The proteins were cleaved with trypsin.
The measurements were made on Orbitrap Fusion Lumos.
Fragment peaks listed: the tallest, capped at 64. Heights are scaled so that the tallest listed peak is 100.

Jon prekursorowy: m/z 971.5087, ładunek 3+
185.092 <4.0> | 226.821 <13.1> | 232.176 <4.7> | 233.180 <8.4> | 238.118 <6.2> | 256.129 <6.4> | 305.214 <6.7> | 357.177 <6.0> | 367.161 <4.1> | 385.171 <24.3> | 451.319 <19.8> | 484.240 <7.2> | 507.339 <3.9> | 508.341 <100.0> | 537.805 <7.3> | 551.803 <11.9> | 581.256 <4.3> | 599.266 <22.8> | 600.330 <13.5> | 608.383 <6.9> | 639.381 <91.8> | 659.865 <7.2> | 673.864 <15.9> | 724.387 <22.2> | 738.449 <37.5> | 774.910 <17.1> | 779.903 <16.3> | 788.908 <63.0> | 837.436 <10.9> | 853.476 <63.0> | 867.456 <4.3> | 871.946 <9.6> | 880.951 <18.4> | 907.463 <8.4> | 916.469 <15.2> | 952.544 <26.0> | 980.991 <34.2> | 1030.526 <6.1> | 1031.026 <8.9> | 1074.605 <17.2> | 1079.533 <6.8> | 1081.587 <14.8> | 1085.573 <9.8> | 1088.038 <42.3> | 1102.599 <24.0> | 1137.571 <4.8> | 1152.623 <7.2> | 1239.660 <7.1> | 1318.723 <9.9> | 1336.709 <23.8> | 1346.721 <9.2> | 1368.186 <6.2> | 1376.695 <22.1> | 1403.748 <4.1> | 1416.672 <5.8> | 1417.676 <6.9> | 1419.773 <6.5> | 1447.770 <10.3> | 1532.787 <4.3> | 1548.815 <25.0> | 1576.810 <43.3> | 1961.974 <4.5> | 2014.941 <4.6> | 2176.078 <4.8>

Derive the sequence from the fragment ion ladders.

From precursor m/z 971.5087 and charge 3+, the neutral mass comes to 2911.504 Da.

Reading the y ions from the C-terminus, with water plus a proton (19.018) as the start:
y1 451.319: +432.301 = K(+304.21)
y2 508.341: +57.022 = G
y3 639.381: +131.040 = M
y4 738.449: +99.068 = V
y5 853.476: +115.027 = D
y6 952.544: +99.068 = V
y7 1081.587: +129.043 = E
y8 1152.623: +71.036 = A
y9 1239.660: +87.037 = S
y10 1336.709: +97.049 = P
MH+ exceeds the last y ion by 1575.80, corresponding to an unassigned stretch

b ladder, starting at 1.007 for a proton, read from the N-terminus:
b2 608.383: +607.376 = maybe F + R, after taking off the terminal +304.21; order not shown
b? 1102.599: +494.216 = an unassigned stretch
b? 1346.721: +244.122 = maybe F + P, or L/I + M; order not shown
b? 1447.770: +101.049 = T
b? 1576.810: +129.040 = E

Partial sequence: {607.376}{494.216}{244.122}TEPSAEVDVMGK[TMTpro].

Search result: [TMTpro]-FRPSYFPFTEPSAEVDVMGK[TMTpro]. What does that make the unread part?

- [TMTpro]-FR: calculated 607.377, observed 607.376
- PSYF: calculated 494.217, observed 494.216
- PF: calculated 244.121, observed 244.122
Total: 2911.508 Da calculated, 2911.504 Da from the precursor.

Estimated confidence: 99%
Fragment assignments: {"451.319": "y1", "508.341": "y2", "639.381": "y3", "738.449": "y4", "853.476": "y5", "952.544": "y6", "1081.587": "y7", "1152.623": "y8", "1239.660": "y9", "1336.709": "y10", "608.383": "b2", "1102.599": "b6", "551.803": "b6++", "600.330": "b7++", "1346.721": "b8", "673.864": "b8++", "1447.770": "b9", "724.387": "b9++", "1576.810": "b10", "788.908": "b10++", "837.436": "b11++", "880.951": "b12++", "916.469": "b13++", "980.991": "b14++", "1030.526": "b15++", "1088.038": "b16++", "1137.571": "b17++", "1085.573": "b6-NH3", "779.903": "b10-H2O++", "871.946": "b12-H2O++", "907.463": "b13-H2O++", "1079.533": "b16-NH3++", "1074.605": "a6", "1318.723": "a8", "1419.773": "a9", "1548.815": "a10", "185.092": "internal PS", "238.118": "internal PSA-H2O", "256.129": "internal PSA", "385.171": "internal EPSA", "484.240": "internal PSAEV", "599.266": "internal PSAEVD", "305.214": "intact tag", "1031.026": "b15++ isotope"}